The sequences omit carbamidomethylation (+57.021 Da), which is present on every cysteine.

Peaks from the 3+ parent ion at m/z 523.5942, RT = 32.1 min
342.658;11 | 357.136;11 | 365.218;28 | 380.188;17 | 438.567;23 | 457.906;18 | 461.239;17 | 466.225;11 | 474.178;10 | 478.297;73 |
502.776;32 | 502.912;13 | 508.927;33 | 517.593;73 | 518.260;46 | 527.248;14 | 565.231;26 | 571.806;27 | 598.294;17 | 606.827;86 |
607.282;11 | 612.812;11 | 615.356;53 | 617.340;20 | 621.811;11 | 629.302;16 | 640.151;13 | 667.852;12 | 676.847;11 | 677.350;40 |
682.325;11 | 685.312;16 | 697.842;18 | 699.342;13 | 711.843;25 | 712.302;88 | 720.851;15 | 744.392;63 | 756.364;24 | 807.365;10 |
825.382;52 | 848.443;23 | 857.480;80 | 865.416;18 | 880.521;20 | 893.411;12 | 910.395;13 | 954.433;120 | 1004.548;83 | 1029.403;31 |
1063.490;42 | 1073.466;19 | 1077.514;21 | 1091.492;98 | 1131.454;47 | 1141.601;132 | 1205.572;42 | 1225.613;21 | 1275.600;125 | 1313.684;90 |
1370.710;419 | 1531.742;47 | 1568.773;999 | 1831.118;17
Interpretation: TN(-nh3)GTAHFLEHLAFK (low, 60%)
Neutral mass: 1567.761 Da
Ion assignments: 365.218 y3, 478.297 y4, 615.356 y5, 744.392 y6, 857.480 y7, 1004.548 y8, 502.776 y8++, 1141.601 y9, 606.827 y10++, 1313.684 y11, 438.567 y11+++, 1370.710 y12, 357.136 b4, 565.231 b6, 712.302 b7, 825.382 b8, 954.433 b9, 1091.492 b10, 1275.600 b12, 711.843 b13++, 676.847 y12-H2O++, 677.350 y12-NH3++, 807.365 b8-H2O, 1073.466 b10-H2O, 629.302 b12-H2O++, 1063.490 a10, 517.593 precursor-H2O+++, 1568.773 precursor, 380.188 int. LEH

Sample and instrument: Sample species: Periconia digitata. The sample: strain: Y3 (CNCM I-4278); material: mycelium. Proteolytic enzyme: trypsin. MS used: timsTOF Pro.